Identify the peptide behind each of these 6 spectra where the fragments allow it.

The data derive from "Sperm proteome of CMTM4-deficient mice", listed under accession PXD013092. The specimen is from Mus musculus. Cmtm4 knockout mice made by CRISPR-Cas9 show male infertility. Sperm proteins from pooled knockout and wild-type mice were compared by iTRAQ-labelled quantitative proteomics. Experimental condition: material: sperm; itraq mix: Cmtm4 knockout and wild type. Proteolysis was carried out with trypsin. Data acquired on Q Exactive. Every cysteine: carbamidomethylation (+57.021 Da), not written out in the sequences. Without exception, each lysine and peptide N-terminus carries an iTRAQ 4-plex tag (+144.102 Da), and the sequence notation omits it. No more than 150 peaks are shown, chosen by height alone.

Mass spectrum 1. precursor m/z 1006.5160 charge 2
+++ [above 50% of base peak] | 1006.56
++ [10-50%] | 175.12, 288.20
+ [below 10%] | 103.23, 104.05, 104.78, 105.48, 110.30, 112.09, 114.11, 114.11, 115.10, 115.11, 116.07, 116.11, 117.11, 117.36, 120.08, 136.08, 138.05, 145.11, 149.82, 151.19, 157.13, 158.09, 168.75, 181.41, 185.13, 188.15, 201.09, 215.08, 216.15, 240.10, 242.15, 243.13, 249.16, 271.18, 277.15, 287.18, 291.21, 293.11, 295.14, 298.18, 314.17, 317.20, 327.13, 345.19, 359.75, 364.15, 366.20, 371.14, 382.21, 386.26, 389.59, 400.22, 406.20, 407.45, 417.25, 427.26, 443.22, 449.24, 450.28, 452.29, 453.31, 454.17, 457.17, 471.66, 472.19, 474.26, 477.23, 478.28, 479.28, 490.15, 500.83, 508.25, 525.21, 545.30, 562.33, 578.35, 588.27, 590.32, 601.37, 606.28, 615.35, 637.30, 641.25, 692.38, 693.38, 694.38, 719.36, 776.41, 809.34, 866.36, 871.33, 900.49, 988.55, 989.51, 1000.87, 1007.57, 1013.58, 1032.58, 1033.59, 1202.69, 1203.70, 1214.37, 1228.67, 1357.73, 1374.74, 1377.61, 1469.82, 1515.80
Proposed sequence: AEYEGDGIPTVFVSVAGR at M+1 0.85; alternatively none of these 0.15
Explained peaks:
112.09: imm. R-NH3
114.11: reporter
114.11: reporter
115.10: reporter
115.11: reporter
116.11: reporter
117.11: reporter
120.08: imm. F
136.08: imm. Y
145.11: cleaved tag
158.09: y1-NH3
175.12: y1
188.15: a1
216.15: b1
298.18: PTV internal
317.20: a2
345.19: b2
508.25: b3
637.30: b4
809.34: b6
866.36: b7
1032.58: y10
1033.59: y10 M+1
1202.69: y12
1203.70: y12 M+1
1374.74: y14

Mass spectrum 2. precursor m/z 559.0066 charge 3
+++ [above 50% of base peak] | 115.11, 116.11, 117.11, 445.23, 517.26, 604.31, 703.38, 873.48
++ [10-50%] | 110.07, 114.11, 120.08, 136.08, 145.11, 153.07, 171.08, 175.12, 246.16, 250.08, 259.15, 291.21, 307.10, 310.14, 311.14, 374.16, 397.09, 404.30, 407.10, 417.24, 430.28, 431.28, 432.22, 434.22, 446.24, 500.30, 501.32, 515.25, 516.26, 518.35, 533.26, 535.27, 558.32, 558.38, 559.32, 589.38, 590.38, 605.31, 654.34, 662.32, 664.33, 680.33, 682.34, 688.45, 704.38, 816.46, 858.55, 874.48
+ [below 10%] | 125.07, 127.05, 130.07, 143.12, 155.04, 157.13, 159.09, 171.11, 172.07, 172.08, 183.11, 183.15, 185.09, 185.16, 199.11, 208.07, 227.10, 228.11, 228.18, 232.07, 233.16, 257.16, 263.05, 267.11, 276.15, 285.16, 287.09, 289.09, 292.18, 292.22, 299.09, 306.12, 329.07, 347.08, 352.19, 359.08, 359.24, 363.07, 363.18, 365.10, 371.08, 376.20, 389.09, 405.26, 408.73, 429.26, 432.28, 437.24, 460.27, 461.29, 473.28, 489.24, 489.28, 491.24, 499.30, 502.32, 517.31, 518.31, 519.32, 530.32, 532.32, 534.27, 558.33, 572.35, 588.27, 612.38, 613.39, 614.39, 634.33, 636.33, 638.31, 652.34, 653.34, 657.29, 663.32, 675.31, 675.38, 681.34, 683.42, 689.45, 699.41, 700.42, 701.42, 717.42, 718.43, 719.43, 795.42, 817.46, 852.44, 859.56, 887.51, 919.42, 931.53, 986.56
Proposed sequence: GSSIDVLGIVANLK at M+1 0.99
Explained peaks:
114.11: reporter
115.11: reporter
116.11: reporter
117.11: reporter
145.11: cleaved tag
285.16: VAN internal
291.21: y1
292.22: y1 M+1
376.20: b3
404.30: y2
461.29: a4
489.28: b4
501.32: y3-NH3
502.32: y3-NH3 M+1
518.35: y3
572.35: y4-NH3
589.38: y4
590.38: y4 M+1
604.31: b5
605.31: b5 M+1
675.38: a6
688.45: y5
689.45: y5 M+1
703.38: b6
704.38: b6 M+1
816.46: b7
817.46: b7 M+1
858.55: y7
859.56: y7 M+1
873.48: b8
874.48: b8 M+1
986.56: b9

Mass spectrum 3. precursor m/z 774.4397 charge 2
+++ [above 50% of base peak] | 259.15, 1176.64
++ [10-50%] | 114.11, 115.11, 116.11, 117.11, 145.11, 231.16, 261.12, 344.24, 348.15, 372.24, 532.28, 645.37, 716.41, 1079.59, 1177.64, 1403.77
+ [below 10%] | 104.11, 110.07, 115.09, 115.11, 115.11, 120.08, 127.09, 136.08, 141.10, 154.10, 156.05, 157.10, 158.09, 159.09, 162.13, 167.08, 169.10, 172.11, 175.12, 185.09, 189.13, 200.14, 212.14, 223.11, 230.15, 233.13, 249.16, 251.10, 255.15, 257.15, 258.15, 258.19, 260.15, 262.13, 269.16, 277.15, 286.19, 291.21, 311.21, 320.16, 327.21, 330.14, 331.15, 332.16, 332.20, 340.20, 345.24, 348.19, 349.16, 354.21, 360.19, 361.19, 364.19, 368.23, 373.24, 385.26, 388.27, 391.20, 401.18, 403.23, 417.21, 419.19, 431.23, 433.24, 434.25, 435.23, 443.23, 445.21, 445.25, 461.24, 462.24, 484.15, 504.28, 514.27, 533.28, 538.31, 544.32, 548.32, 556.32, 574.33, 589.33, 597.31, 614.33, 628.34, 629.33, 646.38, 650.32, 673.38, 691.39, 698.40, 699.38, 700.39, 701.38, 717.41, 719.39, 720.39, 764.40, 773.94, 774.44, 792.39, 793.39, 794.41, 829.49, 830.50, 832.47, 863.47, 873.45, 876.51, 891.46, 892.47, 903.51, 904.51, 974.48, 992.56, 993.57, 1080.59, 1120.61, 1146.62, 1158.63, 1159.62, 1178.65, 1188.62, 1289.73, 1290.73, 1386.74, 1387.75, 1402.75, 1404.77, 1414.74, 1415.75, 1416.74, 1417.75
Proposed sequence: NIPSYIAPYVPR[Methyl] 0.90
Explained peaks:
114.11: reporter
115.11: reporter
115.11: reporter
115.11: reporter
116.11: reporter
117.11: reporter
136.08: imm. Y
141.10: AP-CO internal
145.11: cleaved tag
157.10: PS-CO internal
167.08: PS-H2O internal
169.10: AP internal
172.11: y1-NH3
185.09: PS internal
189.13: y1
223.11: SY-CO internal
231.16: a1
233.13: PY-CO internal
249.16: YI-CO internal
251.10: SY internal
259.15: b1
260.15: b1 M+1
261.12: PY internal
262.13: PY internal M+1
269.16: y2-NH3
277.15: YI internal
286.19: y2
330.14: PSY-H2O internal
331.15: PSY-H2O internal M+1
332.16: APY internal
344.24: a2
345.24: a2 M+1
348.15: PSY internal
348.19: YIA internal
349.16: PSY internal M+1
360.19: PYV internal
361.19: PYV internal M+1
364.19: SYI internal
368.23: y3-NH3
372.24: b2
373.24: b2 M+1
385.26: y3
431.23: APYV internal
435.23: SYIA internal
445.25: YIAP internal
461.24: IPSY internal
462.24: IPSY internal M+1
532.28: PSYIA internal
533.28: PSYIA internal M+1
538.31: b4-H2O
548.32: y4
556.32: b4
628.34: y5-NH3
629.33: PSYIAP internal
645.37: y5
646.38: y5 M+1
691.39: a5
699.38: y6-NH3
700.39: y6-NH3 M+1
701.38: b5-H2O
716.41: y6
717.41: y6 M+1
719.39: b5
720.39: b5 M+1
774.44: precursor²⁺
829.49: y7
830.50: y7 M+1
832.47: b6
903.51: b7
904.51: b7 M+1
992.56: y8
993.57: y8 M+1
1079.59: y9
1080.59: y9 M+1
1158.63: y10-H2O
1176.64: y10
1177.64: y10 M+1
1178.65: y10 M+2
1289.73: y11
1290.73: y11 M+1

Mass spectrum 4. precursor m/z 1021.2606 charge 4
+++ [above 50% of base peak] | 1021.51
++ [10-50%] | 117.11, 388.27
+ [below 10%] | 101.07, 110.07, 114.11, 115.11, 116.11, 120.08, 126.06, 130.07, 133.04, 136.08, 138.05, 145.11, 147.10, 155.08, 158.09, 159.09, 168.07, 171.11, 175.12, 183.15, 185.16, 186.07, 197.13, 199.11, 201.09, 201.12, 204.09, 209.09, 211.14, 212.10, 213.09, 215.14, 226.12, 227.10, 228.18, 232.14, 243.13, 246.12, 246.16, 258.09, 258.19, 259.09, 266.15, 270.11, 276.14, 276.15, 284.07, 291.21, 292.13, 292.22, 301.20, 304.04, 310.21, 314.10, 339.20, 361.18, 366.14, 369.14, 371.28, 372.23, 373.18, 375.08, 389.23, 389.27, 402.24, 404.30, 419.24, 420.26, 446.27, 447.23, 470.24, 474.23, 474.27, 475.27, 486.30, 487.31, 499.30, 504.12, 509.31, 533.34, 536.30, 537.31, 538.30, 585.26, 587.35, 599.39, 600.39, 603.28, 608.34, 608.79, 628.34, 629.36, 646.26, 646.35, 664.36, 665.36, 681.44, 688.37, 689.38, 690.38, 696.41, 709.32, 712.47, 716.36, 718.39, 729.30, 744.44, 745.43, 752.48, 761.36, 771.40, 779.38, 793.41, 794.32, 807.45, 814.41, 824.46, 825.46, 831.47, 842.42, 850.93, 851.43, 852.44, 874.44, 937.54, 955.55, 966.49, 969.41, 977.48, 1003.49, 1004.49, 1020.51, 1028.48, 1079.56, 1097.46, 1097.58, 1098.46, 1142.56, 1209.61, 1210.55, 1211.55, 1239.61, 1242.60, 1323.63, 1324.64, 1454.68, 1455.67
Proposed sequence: LITGCYNILANHADPNSGLDESILEECLQYLEK at M+1 0.85; alternatively none of these 0.15
Explained peaks:
101.07: imm. Q
110.07: imm. H
114.11: reporter
115.11: reporter
116.11: reporter
117.11: reporter
133.04: imm. C(cam)
136.08: imm. Y
145.11: cleaved tag
258.19: b1
291.21: y1
292.22: y1 M+1
371.28: b2
402.24: y2-H2O
420.26: y2
533.34: y3
689.38: b5
690.38: b5 M+1
696.41: y4
793.41: b13²⁺
807.45: y5-NH3
824.46: y5
825.46: y5 M+1
842.42: b14-NH3²⁺
850.93: b14²⁺
851.43: b14²⁺ M+1
937.54: y6
966.49: b7
1079.56: b8
1097.58: y7
1142.56: b20²⁺
1209.61: y8-NH3

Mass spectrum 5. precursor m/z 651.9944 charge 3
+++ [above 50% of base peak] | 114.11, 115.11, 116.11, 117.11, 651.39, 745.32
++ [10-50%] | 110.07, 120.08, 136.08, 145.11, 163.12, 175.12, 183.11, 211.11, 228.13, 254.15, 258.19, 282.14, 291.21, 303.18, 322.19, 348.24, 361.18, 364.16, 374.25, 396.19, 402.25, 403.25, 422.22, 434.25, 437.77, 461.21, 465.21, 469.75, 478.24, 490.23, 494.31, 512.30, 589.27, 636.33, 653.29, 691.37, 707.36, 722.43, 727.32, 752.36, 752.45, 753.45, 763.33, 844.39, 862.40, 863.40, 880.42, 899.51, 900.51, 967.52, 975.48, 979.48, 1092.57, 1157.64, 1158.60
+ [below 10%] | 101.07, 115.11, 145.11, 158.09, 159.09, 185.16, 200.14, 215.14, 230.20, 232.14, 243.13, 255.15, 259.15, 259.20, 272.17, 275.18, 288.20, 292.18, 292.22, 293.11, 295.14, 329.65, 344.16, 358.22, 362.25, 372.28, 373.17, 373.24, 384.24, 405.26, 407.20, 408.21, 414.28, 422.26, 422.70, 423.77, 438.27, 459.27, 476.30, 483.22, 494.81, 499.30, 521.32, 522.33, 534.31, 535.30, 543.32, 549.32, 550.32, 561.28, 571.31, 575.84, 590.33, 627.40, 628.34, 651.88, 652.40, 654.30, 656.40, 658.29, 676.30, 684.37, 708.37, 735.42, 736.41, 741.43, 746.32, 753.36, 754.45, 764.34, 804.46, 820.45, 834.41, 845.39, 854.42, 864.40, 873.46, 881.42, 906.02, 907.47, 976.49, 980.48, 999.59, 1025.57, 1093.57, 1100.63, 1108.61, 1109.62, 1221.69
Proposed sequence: SDNQSSVLVQVYEGER 0.99
Explained peaks:
101.07: imm. Q
114.11: reporter
115.11: reporter
115.11: reporter
116.11: reporter
117.11: reporter
136.08: imm. Y
145.11: cleaved tag
158.09: y1-NH3
175.12: y1
232.14: b1
344.16: y3-NH3
361.18: y3
461.21: b3
490.23: y4
561.28: a4
589.27: b4
658.29: b5-H2O
676.30: b5
745.32: b6-H2O
746.32: b6-H2O M+1
752.36: y6
753.36: y6 M+1
763.33: b6
764.34: b6 M+1
834.41: a7
844.39: b7-H2O
845.39: b7-H2O M+1
862.40: b7
880.42: y7
881.42: y7 M+1
975.48: b8
976.49: b8 M+1
979.48: y8
980.48: y8 M+1
1092.57: y9
1093.57: y9 M+1

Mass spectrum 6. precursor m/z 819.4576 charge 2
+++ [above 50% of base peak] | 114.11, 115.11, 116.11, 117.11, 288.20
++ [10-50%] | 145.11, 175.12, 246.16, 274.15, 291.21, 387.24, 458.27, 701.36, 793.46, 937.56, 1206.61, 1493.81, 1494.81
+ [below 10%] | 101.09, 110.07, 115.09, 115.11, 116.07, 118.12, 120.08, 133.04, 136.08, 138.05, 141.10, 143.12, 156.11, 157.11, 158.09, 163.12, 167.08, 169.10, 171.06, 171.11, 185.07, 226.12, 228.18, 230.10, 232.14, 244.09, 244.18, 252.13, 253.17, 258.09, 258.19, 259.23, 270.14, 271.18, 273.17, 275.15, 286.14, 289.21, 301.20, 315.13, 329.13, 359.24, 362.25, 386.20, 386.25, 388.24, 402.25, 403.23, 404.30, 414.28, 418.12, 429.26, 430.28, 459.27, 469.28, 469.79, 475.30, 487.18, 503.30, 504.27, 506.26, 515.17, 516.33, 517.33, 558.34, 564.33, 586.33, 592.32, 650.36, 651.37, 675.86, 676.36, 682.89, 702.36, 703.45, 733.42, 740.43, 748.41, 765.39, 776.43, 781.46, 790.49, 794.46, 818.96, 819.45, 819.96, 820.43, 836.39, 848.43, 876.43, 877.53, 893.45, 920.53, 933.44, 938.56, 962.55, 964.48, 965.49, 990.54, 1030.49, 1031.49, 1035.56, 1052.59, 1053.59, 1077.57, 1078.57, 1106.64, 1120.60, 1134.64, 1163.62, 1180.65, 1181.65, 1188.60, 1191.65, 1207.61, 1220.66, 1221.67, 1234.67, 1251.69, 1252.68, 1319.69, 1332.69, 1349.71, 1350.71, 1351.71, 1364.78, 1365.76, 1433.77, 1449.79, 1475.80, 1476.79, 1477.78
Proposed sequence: none found